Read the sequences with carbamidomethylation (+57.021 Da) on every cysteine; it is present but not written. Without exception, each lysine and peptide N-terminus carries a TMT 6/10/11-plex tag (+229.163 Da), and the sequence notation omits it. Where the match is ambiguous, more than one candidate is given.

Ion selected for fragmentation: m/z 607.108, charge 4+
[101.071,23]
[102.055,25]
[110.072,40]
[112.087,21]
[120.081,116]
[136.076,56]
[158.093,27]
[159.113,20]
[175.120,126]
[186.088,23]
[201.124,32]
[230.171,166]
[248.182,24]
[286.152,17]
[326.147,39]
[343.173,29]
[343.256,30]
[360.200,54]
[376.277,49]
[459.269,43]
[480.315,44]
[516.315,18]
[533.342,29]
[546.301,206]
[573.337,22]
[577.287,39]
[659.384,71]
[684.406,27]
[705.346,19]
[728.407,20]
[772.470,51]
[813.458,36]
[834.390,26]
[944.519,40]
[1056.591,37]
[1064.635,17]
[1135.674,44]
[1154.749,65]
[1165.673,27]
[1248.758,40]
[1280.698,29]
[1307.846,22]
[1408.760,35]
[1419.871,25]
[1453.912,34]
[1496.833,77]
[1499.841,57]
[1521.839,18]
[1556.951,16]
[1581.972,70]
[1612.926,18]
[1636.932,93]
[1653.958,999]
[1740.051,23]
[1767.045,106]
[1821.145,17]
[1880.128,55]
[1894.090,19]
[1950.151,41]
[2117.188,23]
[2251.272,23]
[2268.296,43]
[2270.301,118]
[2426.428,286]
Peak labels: [(101.071, "Imm-Q"), (112.087, "Imm-R-NH3"), (120.081, "Imm-F"), (136.076, "Imm-Y"), (158.093, "y1-NH3"), (175.120, "y1"), (186.088, "internal GQ"), (201.124, "internal IS"), (230.171, "tag ion"), (286.152, "y2-NH3"), (343.173, "y3-NH3"), (360.200, "y3"), (459.269, "y4"), (516.315, "b2-NH3"), (533.342, "b2"), (546.301, "y5"), (659.384, "y6"), (684.406, "b4-NH3"), (772.470, "y7"), (944.519, "y9"), (1154.749, "b6-NH3"), (1636.932, "b10-NH3"), (1653.958, "b10"), (1767.045, "b11"), (1880.128, "b12")]
Hits:
1. FRPAIKYFGDIISVGQR | 99%
PTMs: only the fixed ones
Chemical formula: C108[13C]8H183N27[15N]2O27
Bond coverage: 8 of 16
Protein match: Isochorismatase domain-containing protein 1 (ISOC1, Q96CN7)
Taxon: Homo sapiens
Measured neutral mass: 2424.403 Da

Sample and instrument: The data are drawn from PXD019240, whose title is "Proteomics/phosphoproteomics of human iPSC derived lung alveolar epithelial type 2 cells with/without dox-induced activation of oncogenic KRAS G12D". Taxonomy: Homo sapiens. The sample: strain: iPSC line with NKX2-1 GFP and SFTPC tdTomato reporters; material: iPSC-derived alveolar epithelial type 2 cells; genotype: doxycycline-inducible KRAS G12D in AAVS1; extract: whole proteome; tmt mix: doxycycline vs vehicle. The proteins had been digested by trypsin. The measurements were made on Q Exactive HF-X. Fragments with a clear isotope pattern were recalculated as singly charged ions.